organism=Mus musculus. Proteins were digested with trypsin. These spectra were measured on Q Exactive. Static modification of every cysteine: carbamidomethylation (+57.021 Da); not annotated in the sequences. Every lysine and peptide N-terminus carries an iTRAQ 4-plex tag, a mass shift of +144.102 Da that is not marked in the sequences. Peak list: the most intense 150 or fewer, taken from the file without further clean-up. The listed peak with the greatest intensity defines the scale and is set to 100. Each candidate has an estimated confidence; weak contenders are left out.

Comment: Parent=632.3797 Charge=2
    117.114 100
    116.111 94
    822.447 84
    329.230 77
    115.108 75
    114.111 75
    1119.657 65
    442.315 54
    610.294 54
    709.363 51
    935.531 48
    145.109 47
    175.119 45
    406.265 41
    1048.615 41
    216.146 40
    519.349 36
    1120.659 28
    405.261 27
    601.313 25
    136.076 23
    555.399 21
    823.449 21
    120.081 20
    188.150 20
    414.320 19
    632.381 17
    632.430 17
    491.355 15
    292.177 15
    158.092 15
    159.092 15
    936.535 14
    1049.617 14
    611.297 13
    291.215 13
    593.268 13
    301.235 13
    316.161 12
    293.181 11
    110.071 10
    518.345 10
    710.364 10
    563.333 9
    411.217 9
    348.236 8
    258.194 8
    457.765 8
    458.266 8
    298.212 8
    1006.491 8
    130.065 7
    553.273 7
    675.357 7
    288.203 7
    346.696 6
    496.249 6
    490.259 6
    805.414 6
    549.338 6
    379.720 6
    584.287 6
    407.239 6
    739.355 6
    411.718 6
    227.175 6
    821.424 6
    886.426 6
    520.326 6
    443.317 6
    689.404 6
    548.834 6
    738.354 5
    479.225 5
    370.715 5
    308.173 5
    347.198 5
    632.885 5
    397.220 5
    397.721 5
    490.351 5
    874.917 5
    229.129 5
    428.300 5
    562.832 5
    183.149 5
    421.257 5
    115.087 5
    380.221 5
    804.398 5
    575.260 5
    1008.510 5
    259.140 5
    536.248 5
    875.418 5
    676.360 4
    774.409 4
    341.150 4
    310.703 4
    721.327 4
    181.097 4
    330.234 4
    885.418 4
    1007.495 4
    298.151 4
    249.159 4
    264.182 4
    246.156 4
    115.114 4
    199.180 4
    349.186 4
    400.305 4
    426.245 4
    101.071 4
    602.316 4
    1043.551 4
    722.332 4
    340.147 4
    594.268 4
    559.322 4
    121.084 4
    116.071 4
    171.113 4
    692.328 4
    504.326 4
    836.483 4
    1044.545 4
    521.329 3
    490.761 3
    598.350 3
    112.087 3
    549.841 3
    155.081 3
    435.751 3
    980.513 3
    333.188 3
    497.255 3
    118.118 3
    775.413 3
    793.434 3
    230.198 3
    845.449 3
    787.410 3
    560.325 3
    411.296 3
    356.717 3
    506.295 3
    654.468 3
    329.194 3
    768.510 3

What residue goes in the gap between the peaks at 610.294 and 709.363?
Measured gap 99.069 versus residue mass 99.068: a match to valine (V).

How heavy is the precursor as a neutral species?
1262.745 Da, where the mass equals 2 times (m/z − 1.00728).

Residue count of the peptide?
Residue count: 11.

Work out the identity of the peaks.
y1 +R 175.119, y3 +GT 333.188, y4 +Y 496.249, y5 +G 553.273, y6 +G 610.294, y7 +V 709.363, y8 +L 822.447, y9 +I 935.531, y10 +L 1048.615, b1 +A 216.146, b2 +L 329.230, b3 +I 442.315, b4 +L 555.399, b5 +V 654.468, b7 +GG 768.510, y1-17 158.092, y2-17 259.140, y3-17 316.161, y4-17 479.225, y5-17 536.248, y6-17 593.268, y8-17 805.414, a1 188.150, a2 301.235, a3 414.320, parent^2 632.381, internal-LI-28 199.180, internal-LI 227.175, imm R-17 112.087, imm Y 136.076, cleaved tag 145.109, tag reporter 114.111, tag reporter 115.108, tag reporter 115.114, tag reporter 116.111, tag reporter 117.114, tag reporter+i 118.118, b2+i 330.234, b3+i 443.317, y4+i 497.255, y6-17+i 594.268, y6+i 611.297, parent^2+i 632.885, y7+i 710.364, y8+i 823.449, y9+i 936.535, y10+i 1049.617

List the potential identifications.
ALILVGGYGTR
Posterior probability: 99%
Other contenders: none close

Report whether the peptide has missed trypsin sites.
No missed cleavages.

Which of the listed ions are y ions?
y1, y3, y4, y5, y6, y7, y8, y9 and y10.

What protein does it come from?
Mannose-1-phosphate guanylyltransferase catalytic subunit beta (Gmppb, Q8BTZ7), residues 3 to 13.